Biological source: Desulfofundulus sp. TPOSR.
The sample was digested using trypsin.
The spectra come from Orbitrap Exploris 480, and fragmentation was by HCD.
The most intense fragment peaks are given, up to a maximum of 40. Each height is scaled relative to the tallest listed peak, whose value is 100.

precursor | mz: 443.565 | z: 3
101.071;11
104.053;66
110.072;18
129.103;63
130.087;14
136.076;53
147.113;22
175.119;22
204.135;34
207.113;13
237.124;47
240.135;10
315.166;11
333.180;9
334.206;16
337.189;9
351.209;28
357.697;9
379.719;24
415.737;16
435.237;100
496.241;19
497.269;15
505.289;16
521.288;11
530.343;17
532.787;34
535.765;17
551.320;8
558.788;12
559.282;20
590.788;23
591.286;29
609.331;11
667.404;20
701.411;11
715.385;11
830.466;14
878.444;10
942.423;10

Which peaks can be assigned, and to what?
101.071 imm Q; 110.072 imm H; 136.076 imm Y; 175.119 y1; 237.124 a2; 334.206 y5^2; 415.737 y6^2; 497.269 y7^2; 530.343 y4; 532.787 y8^2; 667.404 y5; 830.466 y6

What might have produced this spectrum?
TYAYYHQVKR
Confidence in the match: firm

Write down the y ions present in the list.
y1, y4, y5, y6, y7 and y8.

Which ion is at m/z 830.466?
At m/z 830.466 the ion is y6, which denotes the last 6 residues (YHQVKR), charge 1+.

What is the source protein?
High molecular weight rubredoxin (GFC01_00965, A0A6N7ING5, Desulfofundulus thermobenzoicus), residues 146 to 155 (not unique: other genes encoding it, 1).